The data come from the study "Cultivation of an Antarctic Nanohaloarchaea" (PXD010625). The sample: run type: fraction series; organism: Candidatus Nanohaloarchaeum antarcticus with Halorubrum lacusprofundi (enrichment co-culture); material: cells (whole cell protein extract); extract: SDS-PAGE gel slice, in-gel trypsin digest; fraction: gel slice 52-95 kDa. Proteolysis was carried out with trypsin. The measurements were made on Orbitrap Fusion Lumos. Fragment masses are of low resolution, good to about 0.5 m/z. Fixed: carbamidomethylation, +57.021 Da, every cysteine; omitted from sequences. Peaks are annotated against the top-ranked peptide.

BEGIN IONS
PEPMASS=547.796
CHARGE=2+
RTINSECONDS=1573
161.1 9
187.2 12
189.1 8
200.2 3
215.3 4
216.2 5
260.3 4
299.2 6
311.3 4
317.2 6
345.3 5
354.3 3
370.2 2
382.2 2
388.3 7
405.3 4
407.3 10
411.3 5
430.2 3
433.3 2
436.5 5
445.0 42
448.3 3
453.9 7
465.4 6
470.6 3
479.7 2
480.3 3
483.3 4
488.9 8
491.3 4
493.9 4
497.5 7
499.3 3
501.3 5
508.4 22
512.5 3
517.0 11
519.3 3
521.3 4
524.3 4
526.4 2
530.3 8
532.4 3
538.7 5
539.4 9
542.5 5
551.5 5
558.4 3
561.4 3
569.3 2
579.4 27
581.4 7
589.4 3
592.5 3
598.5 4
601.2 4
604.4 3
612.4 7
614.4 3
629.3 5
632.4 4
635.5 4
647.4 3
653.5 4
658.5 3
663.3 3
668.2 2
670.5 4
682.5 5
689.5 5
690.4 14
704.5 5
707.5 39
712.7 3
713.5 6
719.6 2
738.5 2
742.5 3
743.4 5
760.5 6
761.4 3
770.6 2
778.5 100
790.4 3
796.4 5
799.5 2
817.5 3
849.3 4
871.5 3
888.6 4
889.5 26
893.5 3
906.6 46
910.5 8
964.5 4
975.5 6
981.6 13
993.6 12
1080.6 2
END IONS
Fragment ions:
* 260.3 = y2 +IK
* 407.3 = y3 +F
* 508.4 = y4 +T
* 579.4 = y5 +A
* 707.5 = y6 +Q
* 778.5 = y7 +A
* 906.6 = y8 +Q
* 993.6 = y9 +S
* 189.1 = b2 +TS
* 317.2 = b3 +Q
* 388.3 = b4 +A
* 491.3 = y4-NH3
* 561.4 = y5-H2O
* 689.5 = y6-H2O
* 690.4 = y6-NH3
* 760.5 = y7-H2O
* 888.6 = y8-H2O
* 889.5 = y8-NH3
* 445.0 = y8-H2O++
* 299.2 = b3-H2O
* 370.2 = b4-H2O
* 499.3 = b5-NH3
* 569.3 = b6-H2O
* 670.5 = b7-H2O
* 817.5 = b8-H2O
* 161.1 = a2
Possible sequences:
  TSQAQATFIK | 0.99
Molecular formula: C48H79N13O16
Matched intensity: 56%
Cleavages seen: 8 of 9
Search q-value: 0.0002
Neutral mass: 1093.577 Da
Residues whose order the peaks leave open: I9-K10